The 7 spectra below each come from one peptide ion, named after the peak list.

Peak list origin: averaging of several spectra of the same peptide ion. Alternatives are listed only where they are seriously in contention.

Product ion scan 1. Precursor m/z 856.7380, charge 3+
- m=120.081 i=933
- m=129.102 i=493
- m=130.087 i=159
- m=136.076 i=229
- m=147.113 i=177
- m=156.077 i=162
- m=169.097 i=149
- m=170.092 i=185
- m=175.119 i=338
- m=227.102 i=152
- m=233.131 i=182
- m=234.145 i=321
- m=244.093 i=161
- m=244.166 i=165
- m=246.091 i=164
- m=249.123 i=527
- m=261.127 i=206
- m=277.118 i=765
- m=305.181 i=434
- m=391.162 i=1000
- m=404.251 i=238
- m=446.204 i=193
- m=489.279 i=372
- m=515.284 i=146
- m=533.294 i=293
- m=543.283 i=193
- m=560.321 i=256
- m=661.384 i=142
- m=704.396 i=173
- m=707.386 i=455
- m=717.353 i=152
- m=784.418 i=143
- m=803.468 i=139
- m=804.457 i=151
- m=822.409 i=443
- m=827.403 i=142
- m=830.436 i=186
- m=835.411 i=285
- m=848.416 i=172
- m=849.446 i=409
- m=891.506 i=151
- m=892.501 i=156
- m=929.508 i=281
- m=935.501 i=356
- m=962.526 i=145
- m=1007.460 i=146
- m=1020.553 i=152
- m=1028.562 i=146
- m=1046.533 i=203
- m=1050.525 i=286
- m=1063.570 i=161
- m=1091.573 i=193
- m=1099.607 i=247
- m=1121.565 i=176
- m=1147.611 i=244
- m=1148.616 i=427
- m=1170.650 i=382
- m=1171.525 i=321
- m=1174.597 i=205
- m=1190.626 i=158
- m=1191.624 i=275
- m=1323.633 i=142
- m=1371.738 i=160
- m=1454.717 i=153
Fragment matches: 175.119 -> y1 | 489.279 -> y4 | 560.321 -> y5 | 707.386 -> y6 | 822.409 -> y7 | 935.501 -> y8 | 1050.525 -> y9 | 1121.565 -> y10 | 1323.633 -> y12 | 543.283 -> y5-NH3 | 717.353 -> y13-H2O²⁺ | 120.081 -> immonium F
Call: IGLGGGAASSMASGQSDADLDFASVQR
Confidence in the match: very likely, 90%
Calculated mass: 2567.1922 Da; Explained intensity: 24%; Order not fixed by the main ion series: I1-Q15, S16-D17, S24-Q26

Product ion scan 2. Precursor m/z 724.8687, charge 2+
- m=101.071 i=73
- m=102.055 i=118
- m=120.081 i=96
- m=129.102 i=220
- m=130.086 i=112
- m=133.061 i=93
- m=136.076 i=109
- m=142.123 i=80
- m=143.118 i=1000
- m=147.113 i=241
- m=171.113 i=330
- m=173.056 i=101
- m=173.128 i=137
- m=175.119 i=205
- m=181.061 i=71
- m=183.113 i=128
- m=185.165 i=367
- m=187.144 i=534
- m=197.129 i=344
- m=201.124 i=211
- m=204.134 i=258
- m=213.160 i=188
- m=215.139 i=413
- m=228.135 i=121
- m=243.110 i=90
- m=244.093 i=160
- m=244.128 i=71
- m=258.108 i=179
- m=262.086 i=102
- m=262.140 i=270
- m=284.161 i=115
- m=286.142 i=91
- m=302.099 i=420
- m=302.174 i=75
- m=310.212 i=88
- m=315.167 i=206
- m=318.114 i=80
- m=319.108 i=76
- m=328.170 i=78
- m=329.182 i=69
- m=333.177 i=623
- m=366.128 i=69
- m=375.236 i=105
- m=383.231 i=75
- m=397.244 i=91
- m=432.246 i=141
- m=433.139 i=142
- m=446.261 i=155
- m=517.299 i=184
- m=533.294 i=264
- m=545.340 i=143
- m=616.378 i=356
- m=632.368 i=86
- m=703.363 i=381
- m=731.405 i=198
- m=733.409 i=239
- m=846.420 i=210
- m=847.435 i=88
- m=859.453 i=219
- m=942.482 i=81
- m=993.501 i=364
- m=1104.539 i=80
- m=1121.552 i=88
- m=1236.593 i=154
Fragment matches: 147.113 -> y1 | 262.140 -> y2 | 333.177 -> y3 | 446.261 -> y4 | 517.299 -> y5 | 703.363 -> y7 | 859.453 -> y9 | 215.139 -> b2 | 129.102 -> y1-H2O | 130.086 -> y1-NH3 | 244.128 -> y2-H2O | 315.167 -> y3-H2O | 942.482 -> y10-CH4SO | 197.129 -> b2-H2O | 310.212 -> b3-H2O | 187.144 -> a2 | 258.108 -> internal-GEA | 286.142 -> internal-VGE | 102.055 -> immonium E
Call: ITLN[+0.9840]M[+15.9949]GVGEAIADK
Confidence in the match: near certain, 99%
Calculated mass: 1447.7228 Da; Explained intensity: 37%; Order not fixed by the main ion series: I1-T2, L3-M5, G6-V7, G8-E9

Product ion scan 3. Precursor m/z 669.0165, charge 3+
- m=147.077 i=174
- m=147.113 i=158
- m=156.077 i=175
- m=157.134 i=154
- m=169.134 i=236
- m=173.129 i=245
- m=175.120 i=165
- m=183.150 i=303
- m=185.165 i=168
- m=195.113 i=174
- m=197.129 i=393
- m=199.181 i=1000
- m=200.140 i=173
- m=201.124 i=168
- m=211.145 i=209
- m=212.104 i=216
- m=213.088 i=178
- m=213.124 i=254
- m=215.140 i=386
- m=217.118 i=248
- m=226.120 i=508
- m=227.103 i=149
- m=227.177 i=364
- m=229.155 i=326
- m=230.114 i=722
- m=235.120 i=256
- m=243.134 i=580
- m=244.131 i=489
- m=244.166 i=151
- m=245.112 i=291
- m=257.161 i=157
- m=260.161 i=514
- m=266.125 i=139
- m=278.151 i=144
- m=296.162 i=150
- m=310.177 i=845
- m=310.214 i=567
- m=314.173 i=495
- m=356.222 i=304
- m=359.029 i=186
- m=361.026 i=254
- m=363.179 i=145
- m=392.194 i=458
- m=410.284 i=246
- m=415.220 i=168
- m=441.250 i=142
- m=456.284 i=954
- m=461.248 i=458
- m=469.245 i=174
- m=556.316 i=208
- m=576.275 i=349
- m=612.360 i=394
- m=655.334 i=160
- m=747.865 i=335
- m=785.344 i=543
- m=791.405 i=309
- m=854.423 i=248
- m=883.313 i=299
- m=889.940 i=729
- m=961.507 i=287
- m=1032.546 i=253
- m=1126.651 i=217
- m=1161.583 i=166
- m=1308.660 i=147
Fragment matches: 175.120 -> y1 | 461.248 -> y4 | 576.275 -> y5 | 791.405 -> y7 | 961.507 -> y9 | 1032.546 -> y10 | 1161.583 -> y11 | 1308.660 -> y12 | 747.865 -> y14²⁺ | 185.165 -> a2
Call: IVAAGVGEFEAGISKN[+0.9840]GQTR
Confidence in the match: very likely, 90%
Calculated mass: 2004.0276 Da; Explained intensity: 13%; Order not fixed by the main ion series: I1-V6, G7-E8, G12-I13, S14-K15, G17-T19

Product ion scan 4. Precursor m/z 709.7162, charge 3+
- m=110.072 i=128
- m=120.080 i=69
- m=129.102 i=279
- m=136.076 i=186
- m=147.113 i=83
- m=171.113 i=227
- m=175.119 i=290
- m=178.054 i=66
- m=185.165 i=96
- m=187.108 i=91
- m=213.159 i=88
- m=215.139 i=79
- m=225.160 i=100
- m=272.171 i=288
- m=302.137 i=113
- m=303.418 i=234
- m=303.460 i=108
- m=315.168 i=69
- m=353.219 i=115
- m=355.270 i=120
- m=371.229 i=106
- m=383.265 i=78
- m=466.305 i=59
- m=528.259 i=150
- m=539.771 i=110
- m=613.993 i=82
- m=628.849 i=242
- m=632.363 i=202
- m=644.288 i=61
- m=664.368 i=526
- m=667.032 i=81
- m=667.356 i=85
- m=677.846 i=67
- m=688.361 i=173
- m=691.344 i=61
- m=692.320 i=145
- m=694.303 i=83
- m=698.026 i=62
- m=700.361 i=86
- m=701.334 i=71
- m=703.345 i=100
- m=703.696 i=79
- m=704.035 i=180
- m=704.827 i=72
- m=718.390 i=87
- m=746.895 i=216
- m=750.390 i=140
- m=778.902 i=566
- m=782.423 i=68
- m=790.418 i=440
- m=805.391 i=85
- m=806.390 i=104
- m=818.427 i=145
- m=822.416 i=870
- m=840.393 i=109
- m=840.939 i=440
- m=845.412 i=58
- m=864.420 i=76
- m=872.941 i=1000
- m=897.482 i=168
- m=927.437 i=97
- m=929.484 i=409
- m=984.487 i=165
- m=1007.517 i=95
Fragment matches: 175.119 -> y1 | 628.849 -> y12²⁺ | 664.368 -> y13²⁺ | 750.390 -> y15²⁺ | 778.902 -> y16²⁺ | 822.416 -> y17²⁺ | 872.941 -> y18²⁺ | 929.484 -> y19²⁺ | 171.113 -> b2 | 383.265 -> b4 | 632.363 -> y13-CH4SO²⁺ | 718.390 -> y15-CH4SO²⁺ | 746.895 -> y16-CH4SO²⁺ | 790.418 -> y17-CH4SO²⁺ | 840.939 -> y18-CH4SO²⁺ | 864.420 -> y18-NH3²⁺ | 897.482 -> y19-CH4SO²⁺ | 466.305 -> b5-H2O | 355.270 -> a4 | 704.035 -> precursor-NH3³⁺ | 185.165 -> internal-VL-CO | 213.159 -> internal-VL | 215.139 -> internal-LT | 371.229 -> internal-GVLT
Call: IGVLTSGGDAPGM[+15.9949]NAAIRGVVR
Confidence in the match: very likely, 90%
Calculated mass: 2126.1266 Da; Explained intensity: 60%; Order not fixed by the main ion series: I1-G2, G8-D9, P11-V21

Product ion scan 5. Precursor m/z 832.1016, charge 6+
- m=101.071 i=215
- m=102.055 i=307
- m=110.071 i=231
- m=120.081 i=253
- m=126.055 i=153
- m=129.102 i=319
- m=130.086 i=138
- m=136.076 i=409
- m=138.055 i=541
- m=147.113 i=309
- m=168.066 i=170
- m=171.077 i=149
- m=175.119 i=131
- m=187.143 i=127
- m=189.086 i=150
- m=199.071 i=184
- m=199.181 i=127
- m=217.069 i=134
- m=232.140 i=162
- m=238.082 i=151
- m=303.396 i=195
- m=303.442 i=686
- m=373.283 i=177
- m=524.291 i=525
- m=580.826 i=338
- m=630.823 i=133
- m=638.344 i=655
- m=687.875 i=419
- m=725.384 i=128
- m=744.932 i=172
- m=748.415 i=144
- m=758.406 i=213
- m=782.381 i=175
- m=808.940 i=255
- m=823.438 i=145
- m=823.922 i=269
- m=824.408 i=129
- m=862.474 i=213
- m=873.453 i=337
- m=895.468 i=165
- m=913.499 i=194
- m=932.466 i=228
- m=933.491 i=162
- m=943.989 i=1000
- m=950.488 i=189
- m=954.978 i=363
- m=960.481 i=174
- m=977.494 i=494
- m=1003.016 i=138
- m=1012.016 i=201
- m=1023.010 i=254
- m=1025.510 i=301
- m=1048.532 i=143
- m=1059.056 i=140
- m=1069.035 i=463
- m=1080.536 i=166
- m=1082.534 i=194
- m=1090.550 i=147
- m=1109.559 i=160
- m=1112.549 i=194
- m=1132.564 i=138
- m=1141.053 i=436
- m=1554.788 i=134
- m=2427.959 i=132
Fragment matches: 147.113 -> y1 | 373.283 -> y3 | 187.143 -> y3²⁺ | 748.415 -> y6 | 862.474 -> y7 | 977.494 -> y8 | 1090.550 -> y9 | 933.491 -> b8 | 524.291 -> b9²⁺ | 580.826 -> b10²⁺ | 638.344 -> b11²⁺ | 687.875 -> b12²⁺ | 808.940 -> b14²⁺ | 1023.010 -> b18²⁺ | 129.102 -> y1-H2O | 130.086 -> y1-NH3 | 913.499 -> y8-CH4SO | 960.481 -> y8-NH3 | 1141.053 -> y20-H2O²⁺ | 950.488 -> b17-NH3²⁺ | 101.071 -> immonium Q | 102.055 -> immonium E | 110.071 -> immonium H | 120.081 -> immonium F
Call: IQVRLGEHNIDVLEGNEQFINAAKIITHPNFNGNTLDNDIM[+15.9949]LIK
Confidence in the match: very likely, 90%
Calculated mass: 4986.5662 Da; Explained intensity: 42%; Order not fixed by the main ion series: I1-H8, L13-E14, G15-Q18, F19-T35, D39-M41

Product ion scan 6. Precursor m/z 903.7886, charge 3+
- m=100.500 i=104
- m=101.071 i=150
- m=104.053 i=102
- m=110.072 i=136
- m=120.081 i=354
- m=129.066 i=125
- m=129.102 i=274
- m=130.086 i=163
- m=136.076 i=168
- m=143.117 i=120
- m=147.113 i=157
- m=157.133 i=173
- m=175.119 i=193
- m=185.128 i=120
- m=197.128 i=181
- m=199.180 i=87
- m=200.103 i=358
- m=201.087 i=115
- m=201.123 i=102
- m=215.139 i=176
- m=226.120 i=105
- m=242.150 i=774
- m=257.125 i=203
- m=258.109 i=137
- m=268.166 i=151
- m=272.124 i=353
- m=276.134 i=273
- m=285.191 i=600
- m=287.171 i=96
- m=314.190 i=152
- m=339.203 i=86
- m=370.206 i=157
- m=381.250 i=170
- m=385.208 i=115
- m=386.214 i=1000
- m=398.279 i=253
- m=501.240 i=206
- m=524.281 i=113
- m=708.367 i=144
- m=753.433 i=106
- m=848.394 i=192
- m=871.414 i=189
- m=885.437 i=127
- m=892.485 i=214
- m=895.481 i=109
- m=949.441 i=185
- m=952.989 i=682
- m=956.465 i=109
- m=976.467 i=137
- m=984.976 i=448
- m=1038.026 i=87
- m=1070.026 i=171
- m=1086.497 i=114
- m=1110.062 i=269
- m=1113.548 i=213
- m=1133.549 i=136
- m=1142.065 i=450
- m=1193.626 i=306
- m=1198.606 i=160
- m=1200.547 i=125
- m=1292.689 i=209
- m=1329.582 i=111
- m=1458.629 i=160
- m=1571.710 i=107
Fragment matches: 175.119 -> y1 | 386.214 -> y4 | 501.240 -> y5 | 848.394 -> y8 | 949.441 -> y9 | 1086.497 -> y10 | 242.150 -> b3 | 885.437 -> y9-CH4SO | 976.467 -> y19-H2O²⁺ | 1133.549 -> y23-H2O²⁺ | 143.117 -> a2 | 200.103 -> internal-GAA | 104.053 -> immonium M | 110.072 -> immonium H
Call: IGAAIGSGIGGLGLIEEN[+0.9840]HTSLM[+15.9949]N[+0.9840]GGPR
Confidence in the match: very likely, 90%
Calculated mass: 2708.3439 Da; Explained intensity: 28%; Order not fixed by the main ion series: I1-A3, A4-N18, S21-M23, G25-P27

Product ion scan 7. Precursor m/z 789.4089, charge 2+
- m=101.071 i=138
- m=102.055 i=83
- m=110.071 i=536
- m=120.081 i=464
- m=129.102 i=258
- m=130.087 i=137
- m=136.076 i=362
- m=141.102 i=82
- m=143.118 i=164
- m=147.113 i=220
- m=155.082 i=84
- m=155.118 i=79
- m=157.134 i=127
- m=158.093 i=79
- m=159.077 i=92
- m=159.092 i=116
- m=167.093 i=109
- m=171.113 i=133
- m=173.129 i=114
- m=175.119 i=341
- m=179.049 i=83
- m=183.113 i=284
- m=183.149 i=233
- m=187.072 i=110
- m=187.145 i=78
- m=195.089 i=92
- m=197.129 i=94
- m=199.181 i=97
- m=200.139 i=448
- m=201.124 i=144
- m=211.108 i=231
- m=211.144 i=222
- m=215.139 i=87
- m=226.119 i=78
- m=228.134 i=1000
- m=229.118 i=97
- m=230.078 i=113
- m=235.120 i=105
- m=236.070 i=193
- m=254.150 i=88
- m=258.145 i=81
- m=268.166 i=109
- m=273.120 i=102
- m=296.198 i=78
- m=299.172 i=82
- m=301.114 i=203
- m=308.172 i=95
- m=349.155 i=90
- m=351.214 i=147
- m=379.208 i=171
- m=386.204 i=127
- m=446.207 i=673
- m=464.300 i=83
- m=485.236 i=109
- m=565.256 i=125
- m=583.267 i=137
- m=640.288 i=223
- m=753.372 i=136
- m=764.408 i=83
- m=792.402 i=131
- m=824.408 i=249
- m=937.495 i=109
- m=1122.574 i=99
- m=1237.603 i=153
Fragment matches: 179.049 -> y1 | 236.070 -> y2 | 349.155 -> y3 | 446.207 -> y4 | 583.267 -> y5 | 640.288 -> y6 | 753.372 -> y7 | 824.408 -> y8 | 937.495 -> y9 | 1122.574 -> y12 | 1237.603 -> y13 | 228.134 -> b2 | 211.108 -> b2-NH3 | 200.139 -> a2 | 230.078 -> internal-N[+0.9840]GG | 268.166 -> internal-PLG | 299.172 -> internal-GGAI | 301.114 -> internal-N[+0.9840]GGA | 308.172 -> internal-LGH | 379.208 -> internal-ALGH | 110.071 -> immonium H
Call: INLN[+0.9840]GGAIALGHPLGC[+57.0215]
Confidence in the match: near certain, 99%
Calculated mass: 1576.8032 Da; Explained intensity: 46%; Order not fixed by the main ion series: I1-N2, G5-A7

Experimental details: Taxon: Escherichia coli. Fragmentation = HCD.